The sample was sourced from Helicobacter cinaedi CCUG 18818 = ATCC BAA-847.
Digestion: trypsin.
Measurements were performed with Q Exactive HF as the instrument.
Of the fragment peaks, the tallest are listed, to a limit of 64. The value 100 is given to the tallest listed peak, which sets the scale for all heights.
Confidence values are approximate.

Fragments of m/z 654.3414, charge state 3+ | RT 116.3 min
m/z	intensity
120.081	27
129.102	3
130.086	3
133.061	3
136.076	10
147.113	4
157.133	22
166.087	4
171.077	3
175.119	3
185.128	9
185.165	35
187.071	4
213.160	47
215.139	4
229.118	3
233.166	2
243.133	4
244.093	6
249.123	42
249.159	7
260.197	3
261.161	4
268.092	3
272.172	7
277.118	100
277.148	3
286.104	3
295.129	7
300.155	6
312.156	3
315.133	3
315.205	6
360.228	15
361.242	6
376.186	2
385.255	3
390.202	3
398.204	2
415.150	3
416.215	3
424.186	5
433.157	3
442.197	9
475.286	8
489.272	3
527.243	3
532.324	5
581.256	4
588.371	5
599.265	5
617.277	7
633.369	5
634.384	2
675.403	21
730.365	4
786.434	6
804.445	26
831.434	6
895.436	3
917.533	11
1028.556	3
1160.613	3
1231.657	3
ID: ALDSTELADQLESLNTLK
Posterior probability: 99%
Chemical formula: C83H141N21O33; Monoisotopic mass: 1960.0001 Da; Error: +1.2 ppm; Intensity explained: 29%; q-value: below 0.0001; From protein: Cysteine--tRNA ligase (cysS, A0ABN0B845); Position in protein: 353-370; Observed mass: 1960.002 Da
Identified fragments: 147.113 [y1 +K] | 260.197 [y2 +L] | 361.242 [y3 +T] | 475.286 [y4 +N] | 588.371 [y5 +L] | 675.403 [y6 +S] | 804.445 [y7 +E] | 917.533 [y8 +L] | 1160.613 [y10 +DQ] | 1231.657 [y11 +A] | 831.434 [y15^2] | 185.128 [b2 +AL] | 300.155 [b3 +D] | 617.277 [b6 +STE] | 730.365 [b7 +L] | 129.102 [y1-H2O] | 130.086 [y1-NH3] | 786.434 [y7-H2O] | 1028.556 [y9-NH3] | 599.265 [b6-H2O] | 157.133 [a2] | 416.215 [internal SLNT] | 433.157 [internal DSTE]